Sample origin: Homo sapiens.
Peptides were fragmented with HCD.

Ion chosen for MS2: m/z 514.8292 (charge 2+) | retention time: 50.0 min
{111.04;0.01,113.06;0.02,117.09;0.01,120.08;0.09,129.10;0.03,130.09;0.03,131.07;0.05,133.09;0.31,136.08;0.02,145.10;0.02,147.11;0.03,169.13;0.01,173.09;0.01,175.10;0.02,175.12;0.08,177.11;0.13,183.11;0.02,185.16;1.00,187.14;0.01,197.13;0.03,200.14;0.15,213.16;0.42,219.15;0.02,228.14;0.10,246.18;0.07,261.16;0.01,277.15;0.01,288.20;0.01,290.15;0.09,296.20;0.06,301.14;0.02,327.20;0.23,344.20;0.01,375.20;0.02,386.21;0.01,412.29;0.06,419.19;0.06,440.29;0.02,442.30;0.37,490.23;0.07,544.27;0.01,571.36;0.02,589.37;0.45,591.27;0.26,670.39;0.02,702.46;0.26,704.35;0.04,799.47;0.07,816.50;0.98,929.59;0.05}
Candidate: VLNIFPVVK
Reliability: 99%
Modified residues: none
Elemental formula: C51H85N11O11
Monoisotopic mass: 1027.6430 Da
Protein match: Clustered mitochondria protein homolog (CLUH, O75153)
Protein positions: 961-969
Protein's organism: Homo sapiens
Interpreted peaks: a_2 185.16, y_7 816.50, y_5 589.37, b_2 213.16, y_4 442.30, y_6 702.46, b_3 327.20, internal LN-28 200.14, internal LN 228.14, immonium F 120.08, y_7-17 799.47, y_2 246.18, internal PVV 296.20, a_4 412.29, y_8 929.59, y_1 147.11, y_1-18 129.10, y_1-17 130.09, internal PV 197.13, b_4 440.29, internal NIF 375.20, internal FPV 344.20, internal PV-28 169.13, internal IF 261.16